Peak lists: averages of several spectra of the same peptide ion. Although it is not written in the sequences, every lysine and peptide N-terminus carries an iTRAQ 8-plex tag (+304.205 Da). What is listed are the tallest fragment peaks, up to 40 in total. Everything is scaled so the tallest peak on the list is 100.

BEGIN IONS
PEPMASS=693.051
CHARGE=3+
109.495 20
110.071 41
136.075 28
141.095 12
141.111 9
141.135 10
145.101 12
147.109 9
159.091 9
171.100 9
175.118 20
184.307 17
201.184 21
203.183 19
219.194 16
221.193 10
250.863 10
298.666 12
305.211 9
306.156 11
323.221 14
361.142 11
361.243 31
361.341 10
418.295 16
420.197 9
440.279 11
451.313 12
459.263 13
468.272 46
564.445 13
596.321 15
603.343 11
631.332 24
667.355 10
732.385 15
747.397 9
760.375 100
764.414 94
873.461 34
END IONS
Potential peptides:
1. YYEIILVDPAHNAVR (confidence 99%)
Modifications: only the fixed ones
Chemical formula: C89[13C]7H149N24[15N]O26
Identified fragments:
110.071 H immonium
136.075 Y immonium
175.118 y1
298.666 y5 2+
305.211 tag ion
306.156 int. PAH
420.197 int. PAHN
440.279 a1
459.263 y4
468.272 b1
596.321 y5
603.343 a2
631.332 b2
667.355 y6
732.385 a3
747.397 y7-NH3
760.375 b3
764.414 y7
873.461 b4

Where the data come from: The sample was prepared from Arabidopsis thaliana. Method used for fragmentation: HCD.